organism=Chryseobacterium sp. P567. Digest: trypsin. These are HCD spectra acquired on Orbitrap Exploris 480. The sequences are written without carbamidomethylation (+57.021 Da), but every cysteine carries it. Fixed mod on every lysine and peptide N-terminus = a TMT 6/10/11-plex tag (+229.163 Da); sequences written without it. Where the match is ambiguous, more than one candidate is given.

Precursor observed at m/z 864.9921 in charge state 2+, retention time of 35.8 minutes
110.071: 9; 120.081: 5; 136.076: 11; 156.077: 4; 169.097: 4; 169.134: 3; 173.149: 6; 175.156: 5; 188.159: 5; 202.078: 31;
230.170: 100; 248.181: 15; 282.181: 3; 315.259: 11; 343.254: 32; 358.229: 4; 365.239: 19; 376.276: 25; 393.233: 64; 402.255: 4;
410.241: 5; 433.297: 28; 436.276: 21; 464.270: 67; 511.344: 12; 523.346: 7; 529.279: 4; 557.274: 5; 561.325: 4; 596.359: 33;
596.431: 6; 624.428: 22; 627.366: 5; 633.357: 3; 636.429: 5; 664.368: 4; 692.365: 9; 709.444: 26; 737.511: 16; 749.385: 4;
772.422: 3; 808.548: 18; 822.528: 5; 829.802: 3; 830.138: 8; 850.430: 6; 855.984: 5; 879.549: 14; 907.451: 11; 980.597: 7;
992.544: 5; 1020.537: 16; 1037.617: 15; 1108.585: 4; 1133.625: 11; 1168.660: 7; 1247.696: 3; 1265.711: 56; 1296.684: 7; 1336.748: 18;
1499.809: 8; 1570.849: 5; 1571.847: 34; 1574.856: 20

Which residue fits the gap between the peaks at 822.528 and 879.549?
The gap amounts to 57.021; the matching residue is glycine (G) at residue mass 57.021.

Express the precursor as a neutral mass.
It is 1727.970 Da, since (m/z − 1.00728) × 2 gives that value.

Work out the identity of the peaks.
136.076 = imm Y | 169.097 = internal-AP | 230.170 = whole tag | 365.239 = a1 | 376.276 = y1 | 393.233 = b1 | 433.297 = y2 | 436.276 = a2 | 464.270 = b2 | 557.274 = internal-PMGTGI | 561.325 = b3 | 596.359 = y3 | 633.357 = y10++ | 664.368 = a4 | 692.365 = b4 | 709.444 = y4 | 749.385 = b5 | 822.528 = y5 | 850.430 = b6 | 855.984 = p-H2O++ | 879.549 = y6 | 907.451 = b7 | 980.597 = y7 | 992.544 = a8 | 1020.537 = b8 | 1037.617 = y8 | 1133.625 = b9 | 1168.660 = y9 | 1247.696 = y10-H2O | 1265.711 = y10 | 1296.684 = b10 | 1336.748 = y11

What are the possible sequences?
YAPMGTGILYGK (0.99)

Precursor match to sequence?
+0.6 ppm, based on a calculated m/z of 864.9916.

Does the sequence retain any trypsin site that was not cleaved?
None.

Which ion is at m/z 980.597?
The signal at m/z 980.597 is annotated y7: the last 7 residues (TGILYGK), charge 1+.

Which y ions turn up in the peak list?
y1, y2, y3, y4, y5, y6, y7, y8, y9, y10 and y11.